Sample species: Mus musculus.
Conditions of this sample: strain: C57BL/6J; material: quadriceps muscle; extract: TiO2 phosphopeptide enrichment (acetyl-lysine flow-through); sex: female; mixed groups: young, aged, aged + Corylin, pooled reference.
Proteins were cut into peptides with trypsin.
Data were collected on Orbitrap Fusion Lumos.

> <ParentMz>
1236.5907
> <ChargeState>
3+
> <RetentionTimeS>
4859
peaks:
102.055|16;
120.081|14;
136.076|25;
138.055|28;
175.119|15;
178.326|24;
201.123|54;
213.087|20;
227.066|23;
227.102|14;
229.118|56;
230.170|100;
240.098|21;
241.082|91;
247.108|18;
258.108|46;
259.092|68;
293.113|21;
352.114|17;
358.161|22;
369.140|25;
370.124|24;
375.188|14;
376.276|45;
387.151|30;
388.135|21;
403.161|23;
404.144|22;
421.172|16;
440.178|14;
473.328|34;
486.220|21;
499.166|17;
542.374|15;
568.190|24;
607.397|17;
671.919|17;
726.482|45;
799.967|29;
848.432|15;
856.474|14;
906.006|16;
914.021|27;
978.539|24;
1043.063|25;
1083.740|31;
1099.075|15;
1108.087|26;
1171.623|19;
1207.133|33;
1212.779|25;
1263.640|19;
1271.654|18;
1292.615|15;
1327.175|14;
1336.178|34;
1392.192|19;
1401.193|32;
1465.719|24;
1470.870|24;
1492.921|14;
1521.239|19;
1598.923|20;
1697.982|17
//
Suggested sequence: (+229.16)-EQYEEEEEAQEEEEVQEEEK(+229.16)PRPK(+229.16), probable, 90%
Theoretical neutral mass: 3706.7942 Da
Intensity explained: 51%
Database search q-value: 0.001
Protein match: Isoform B2e17 of Troponin T, fast skeletal muscle (Tnnt3, Q9QZ47-8)
Protein positions: 11-34
Termini: one end was not made by the enzyme
Annotated peaks: imm(E) (102.055); imm(Y) (136.076); intact tag (230.170); EEV internal (358.161); QEE-H2O internal (369.140); EEE-H2O internal (370.124); y1 (376.276); QEE internal (387.151); EEE internal (388.135); QYE-H2O internal (403.161); QYE internal (421.172); y2 (473.328); EEVQ internal (486.220); y5²⁺ (542.374); y4 (726.482); y9²⁺ (799.967); y11²⁺ (914.021); y12²⁺ (978.539); y13²⁺ (1043.063); y5 (1083.740); y14-NH3²⁺ (1099.075); y15²⁺ (1171.623); y16²⁺ (1207.133); y6 (1212.779); y17²⁺ (1271.654); y18-H2O²⁺ (1327.175); y18²⁺ (1336.178); y19-NH3²⁺ (1392.192); y8 (1470.870); y21-NH3²⁺ (1521.239); y9 (1598.923); y10 (1697.982)